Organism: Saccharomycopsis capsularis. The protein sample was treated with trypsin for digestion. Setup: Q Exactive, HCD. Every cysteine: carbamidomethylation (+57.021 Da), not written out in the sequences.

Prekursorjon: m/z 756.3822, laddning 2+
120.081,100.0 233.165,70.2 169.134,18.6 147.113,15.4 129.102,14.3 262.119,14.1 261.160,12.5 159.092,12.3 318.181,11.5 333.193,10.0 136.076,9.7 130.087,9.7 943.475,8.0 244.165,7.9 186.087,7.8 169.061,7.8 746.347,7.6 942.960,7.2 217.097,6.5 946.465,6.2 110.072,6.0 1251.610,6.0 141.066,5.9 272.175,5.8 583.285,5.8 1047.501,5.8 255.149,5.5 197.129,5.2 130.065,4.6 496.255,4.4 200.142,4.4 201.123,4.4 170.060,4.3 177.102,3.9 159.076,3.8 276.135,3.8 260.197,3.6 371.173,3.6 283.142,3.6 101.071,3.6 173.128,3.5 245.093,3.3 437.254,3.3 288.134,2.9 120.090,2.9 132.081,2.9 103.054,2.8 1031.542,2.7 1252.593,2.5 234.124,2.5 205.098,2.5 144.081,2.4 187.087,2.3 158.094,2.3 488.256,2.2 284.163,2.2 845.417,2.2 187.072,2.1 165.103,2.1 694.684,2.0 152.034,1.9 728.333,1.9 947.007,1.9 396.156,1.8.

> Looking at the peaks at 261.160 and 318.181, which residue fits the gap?
gap=57.021; residue=glycine (G); residue mass=57.021

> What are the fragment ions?
y1 = 147.11, y2 = 333.19, y3 = 496.26, y4 = 583.29, y5 = 746.35, y6 = 845.42, y7 = 946.47, y8 = 1047.50, y10 = 1251.61, b2 = 261.16, b3 = 318.18, y1-H2O = 129.10, y1-NH3 = 130.09, y5-H2O = 728.33, a2 = 233.17, internal TV-CO = 173.13, internal GF-CO = 177.10, internal TV = 201.12, internal GF = 205.10, F immonium = 120.08, Y immonium = 136.08, W immonium = 159.09

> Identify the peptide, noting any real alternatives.
FIGFTTVYSYWK
Est. probability: 0.99

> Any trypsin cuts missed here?
Missed cleavages: none.

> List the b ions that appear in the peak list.
b2 and b3.

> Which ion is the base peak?
m/z 120.081 is assigned as F immonium, that is, the immonium ion of phenylalanine.